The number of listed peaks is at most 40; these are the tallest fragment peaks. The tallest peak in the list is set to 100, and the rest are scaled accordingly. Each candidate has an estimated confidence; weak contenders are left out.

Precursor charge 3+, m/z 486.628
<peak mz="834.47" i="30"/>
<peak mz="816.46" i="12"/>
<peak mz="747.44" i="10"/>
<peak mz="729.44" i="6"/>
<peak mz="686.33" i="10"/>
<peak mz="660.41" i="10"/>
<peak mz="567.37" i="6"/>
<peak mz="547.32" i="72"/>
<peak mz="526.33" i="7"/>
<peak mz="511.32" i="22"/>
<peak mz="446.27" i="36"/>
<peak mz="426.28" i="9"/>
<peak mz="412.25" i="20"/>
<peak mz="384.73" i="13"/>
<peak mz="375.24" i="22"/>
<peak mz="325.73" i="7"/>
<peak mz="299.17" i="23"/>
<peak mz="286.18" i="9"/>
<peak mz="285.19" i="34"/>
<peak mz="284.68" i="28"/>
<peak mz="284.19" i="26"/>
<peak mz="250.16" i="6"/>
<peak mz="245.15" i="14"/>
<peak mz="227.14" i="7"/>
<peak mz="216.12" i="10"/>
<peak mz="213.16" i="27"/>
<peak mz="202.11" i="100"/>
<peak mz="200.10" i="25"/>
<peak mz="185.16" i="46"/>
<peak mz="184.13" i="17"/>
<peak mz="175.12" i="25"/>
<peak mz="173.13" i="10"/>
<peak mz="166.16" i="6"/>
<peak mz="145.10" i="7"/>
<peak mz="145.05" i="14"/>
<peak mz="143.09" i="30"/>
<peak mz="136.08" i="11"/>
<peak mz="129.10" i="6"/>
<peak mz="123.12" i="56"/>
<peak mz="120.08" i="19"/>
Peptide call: LVAQVISSLTASLR
Match probability: 99%
Lower-ranked matches: nothing close
Elemental formula: C64H116N18O20; Intensity explained: 42%; Bond coverage: 10 of 13; Observed mass: 1456.862 Da; Residues the ladder does not order: L1-V2, A3-Q4, S12-L13
Assigned peaks: 175.12 (y1), 185.16 (a2), 213.16 (b2), 299.17 (internal VAQ), 375.24 (y3), 412.25 (b4), 446.27 (y4), 511.32 (b5), 547.32 (y5), 660.41 (y6), 729.44 (precursor++), 747.44 (y7), 816.46 (y8-H2O), 834.47 (y8)

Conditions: Organism: Ectocarpus siliculosus. Recorded for this sample: strain: Ec32; material: histones from isolated nuclei; extract: acid-extracted histones, SDS-PAGE gel band, protease digest. Protease: trypsin. The peptide ions were fragmented by HCD; the mass spectrometer was Q Exactive HF-X.